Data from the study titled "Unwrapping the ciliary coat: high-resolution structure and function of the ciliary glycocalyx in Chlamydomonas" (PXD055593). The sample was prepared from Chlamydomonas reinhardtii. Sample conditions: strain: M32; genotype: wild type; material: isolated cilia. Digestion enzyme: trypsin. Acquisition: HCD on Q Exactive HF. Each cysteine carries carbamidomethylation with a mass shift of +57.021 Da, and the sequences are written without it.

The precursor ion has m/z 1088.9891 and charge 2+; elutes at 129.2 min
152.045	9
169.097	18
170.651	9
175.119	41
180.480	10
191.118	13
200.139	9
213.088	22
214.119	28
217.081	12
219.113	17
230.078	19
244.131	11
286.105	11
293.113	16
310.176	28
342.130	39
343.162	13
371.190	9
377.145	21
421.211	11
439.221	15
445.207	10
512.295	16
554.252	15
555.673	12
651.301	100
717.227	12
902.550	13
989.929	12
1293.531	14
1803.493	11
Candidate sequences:
- AAAFNDLYELDTSDPDEYK (probable)
Chemical formula: C96H137N21O37 | Explained intensity: 45% | Bonds covered: 5 of 18 | Measured neutral mass: 2175.964 Da | Order not fixed by the main ion series: F4-D14, Y18-K19
Annotated peaks: 214.12 (b3); 310.18 (y2); 342.13 (internal-PDE); 343.16 (internal-NDL); 377.15 (internal-FND); 421.21 (y3-H2O); 439.22 (y3); 554.25 (y4); 651.30 (y5)